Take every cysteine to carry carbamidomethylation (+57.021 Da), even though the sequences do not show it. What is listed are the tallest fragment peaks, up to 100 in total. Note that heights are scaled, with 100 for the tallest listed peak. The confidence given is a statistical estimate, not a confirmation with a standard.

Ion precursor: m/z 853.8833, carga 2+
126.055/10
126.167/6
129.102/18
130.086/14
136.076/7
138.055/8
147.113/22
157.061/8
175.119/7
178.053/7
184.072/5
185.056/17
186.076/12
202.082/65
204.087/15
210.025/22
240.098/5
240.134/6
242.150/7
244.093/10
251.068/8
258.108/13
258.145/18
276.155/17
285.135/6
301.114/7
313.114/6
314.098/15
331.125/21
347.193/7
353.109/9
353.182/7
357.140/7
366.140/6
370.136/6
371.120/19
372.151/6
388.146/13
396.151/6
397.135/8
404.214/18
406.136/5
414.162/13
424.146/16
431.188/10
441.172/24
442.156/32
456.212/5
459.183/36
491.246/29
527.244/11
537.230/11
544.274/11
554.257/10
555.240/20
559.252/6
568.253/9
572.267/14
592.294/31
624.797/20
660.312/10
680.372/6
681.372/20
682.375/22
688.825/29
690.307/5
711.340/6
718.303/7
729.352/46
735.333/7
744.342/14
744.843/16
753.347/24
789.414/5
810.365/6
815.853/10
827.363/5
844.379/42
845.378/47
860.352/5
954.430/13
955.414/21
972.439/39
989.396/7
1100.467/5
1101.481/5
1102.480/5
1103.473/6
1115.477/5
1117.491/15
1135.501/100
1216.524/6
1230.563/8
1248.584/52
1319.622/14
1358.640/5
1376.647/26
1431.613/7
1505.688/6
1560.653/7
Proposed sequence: SNEGALYQDHTSGAEK
Conf.: 0.99
Modified residues: none
Molecular formula: C70H107N21O29
Error: -1.4 ppm
Share of listed intensity explained: 78%
Bonds covered: 15 of 15
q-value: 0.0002
Measured neutral mass: 1705.752 Da
Peaks accounted for: y1 +K 147.113, y2 +E 276.155, y3 +A 347.193, y4 +G 404.214, y5 +S 491.246, y6 +T 592.294, y7 +H 729.352, y8 +D 844.379, y9 +Q 972.439, y10 +Y 1135.501, y10++ 568.253, y11 +L 1248.584, y11++ 624.797, y12 +A 1319.622, y12++ 660.312, y13 +G 1376.647, y13++ 688.825, y14 +E 1505.688, y14++ 753.347, y15++ +N 810.365, b2 +SN 202.082, b3 +E 331.125, b4 +G 388.146, b5 +A 459.183, b6 +L 572.267, b7 +Y 735.333, b10 +QDH 1115.477, b11 +T 1216.524, b14 +SGA 1431.613, b15 +E 1560.653, y1-H2O 129.102, y1-NH3 130.086, y2-H2O 258.145, y7-H2O 711.340, y9-H2O 954.430, y9-NH3 955.414, y10-H2O 1117.491, y10-H2O++ 559.252, y13-H2O 1358.640, y14-H2O++ 744.342, b2-H2O 184.072, b2-NH3 185.056, b3-H2O 313.114, b3-NH3 314.098, b4-H2O 370.136, b4-NH3 371.120, b5-H2O 441.172, b5-NH3 442.156, b6-H2O 554.257, b6-NH3 555.240, b7-NH3 718.303, a5 431.188, a6 544.274, precursor-NH3++ 845.378, int(EGA-H2O) 240.098, int(GAL) 242.150, int(NE) 244.093, int(EGA) 258.108, int(NEG) 301.114, int(NEGA) 372.151, imm. Y 136.076, y14-H2O++ 13C 744.843

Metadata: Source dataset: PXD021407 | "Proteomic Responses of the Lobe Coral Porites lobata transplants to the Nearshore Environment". The sample was sourced from Porites lobata. Experimental condition: material: coral fragment; extract: host S9 post-mitochondrial protein fraction, tryptic digest. Proteins were digested with trypsin. Setup: Q Exactive, HCD.